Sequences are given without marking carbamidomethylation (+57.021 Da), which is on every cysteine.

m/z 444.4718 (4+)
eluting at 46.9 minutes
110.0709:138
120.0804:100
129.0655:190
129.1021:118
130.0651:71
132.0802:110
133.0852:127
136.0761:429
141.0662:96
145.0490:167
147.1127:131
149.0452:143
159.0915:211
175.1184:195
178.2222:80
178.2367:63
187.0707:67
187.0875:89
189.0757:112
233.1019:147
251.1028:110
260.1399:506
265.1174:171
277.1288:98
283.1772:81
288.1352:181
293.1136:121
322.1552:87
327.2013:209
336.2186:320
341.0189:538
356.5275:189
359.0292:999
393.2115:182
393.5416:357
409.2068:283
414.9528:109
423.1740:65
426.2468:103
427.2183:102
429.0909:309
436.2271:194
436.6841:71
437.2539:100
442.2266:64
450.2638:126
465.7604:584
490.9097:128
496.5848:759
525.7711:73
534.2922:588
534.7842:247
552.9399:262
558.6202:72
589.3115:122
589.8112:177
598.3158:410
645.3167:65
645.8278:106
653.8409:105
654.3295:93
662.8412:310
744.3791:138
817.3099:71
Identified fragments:
m/z 175.1184: y1 +R
m/z 336.2186: y5 2+
m/z 437.2539: y7 2+ +SD
m/z 465.7604: y8 2+ +G
m/z 534.2922: y9 2+ +H
m/z 356.5275: y9 3+
m/z 598.3158: y10 2+ +Q
m/z 662.8412: y11 2+ +E
m/z 442.2266: y11 3+
m/z 744.3791: y12 2+ +Y
m/z 496.5848: y12 3+
m/z 558.6202: y13 3+ +W
m/z 288.1352: b2 +TW
m/z 525.7711: y9-NH3 2+
m/z 589.3115: y10-H2O 2+
m/z 589.8112: y10-NH3 2+
m/z 653.8409: y11-H2O 2+
m/z 654.3295: y11-NH3 2+
m/z 260.1399: a2
m/z 265.1174: int YE-CO
m/z 293.1136: int YE
m/z 110.0709: imm H
m/z 136.0761: imm Y
m/z 159.0915: imm W
Assignment: TWYEQHGSDLNLRR, 0.99
Mods: none
Elemental formula: C77H115N25O24
Calculated mass: 1773.8547 Da
Mass error: +1.9 ppm
Precursor neutral mass: 1773.858 Da
Residues the ladder does not order: S8-D9, L10-R13

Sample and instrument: Protease: trypsin. Instrument = Orbitrap Fusion Lumos; fragmentation = HCD.